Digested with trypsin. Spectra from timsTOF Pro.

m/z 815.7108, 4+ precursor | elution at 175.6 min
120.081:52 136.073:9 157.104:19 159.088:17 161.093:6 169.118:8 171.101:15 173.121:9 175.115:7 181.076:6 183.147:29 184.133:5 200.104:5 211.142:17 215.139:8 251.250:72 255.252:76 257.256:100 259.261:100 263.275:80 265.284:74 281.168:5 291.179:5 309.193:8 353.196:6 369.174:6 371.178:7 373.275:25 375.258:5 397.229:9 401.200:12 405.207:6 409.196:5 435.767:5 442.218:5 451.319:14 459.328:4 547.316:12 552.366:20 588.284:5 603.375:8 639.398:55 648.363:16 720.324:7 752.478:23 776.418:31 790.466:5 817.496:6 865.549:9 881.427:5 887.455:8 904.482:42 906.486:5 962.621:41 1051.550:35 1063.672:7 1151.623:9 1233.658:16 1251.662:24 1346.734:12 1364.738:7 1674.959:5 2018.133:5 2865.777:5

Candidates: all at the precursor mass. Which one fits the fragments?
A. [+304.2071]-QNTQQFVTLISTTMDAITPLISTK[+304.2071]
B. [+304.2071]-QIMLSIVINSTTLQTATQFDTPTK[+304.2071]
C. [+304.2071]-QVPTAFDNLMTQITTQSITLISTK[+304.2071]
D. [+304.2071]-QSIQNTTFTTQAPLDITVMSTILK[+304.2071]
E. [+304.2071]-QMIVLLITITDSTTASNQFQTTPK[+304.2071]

Best fit: A
How many b and y ions does each candidate match? 13 for A, 3 for B, 5 for C, 1 for D and 1 for E.

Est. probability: 0.99
Explained peaks: 120.081 [F immonium] | 401.200 [int. DAIT] | 451.319 [y1] | 547.316 [b2] | 552.366 [y2] | 639.398 [y3] | 648.363 [b3] | 752.478 [y4] | 776.418 [b4] | 887.455 [b5-NH3] | 904.482 [b5] | 962.621 [y6] | 1051.550 [b6] | 1063.672 [y7] | 1233.658 [b8-H2O] | 1251.662 [b8] | 1346.734 [b9-H2O] | 1364.738 [b9]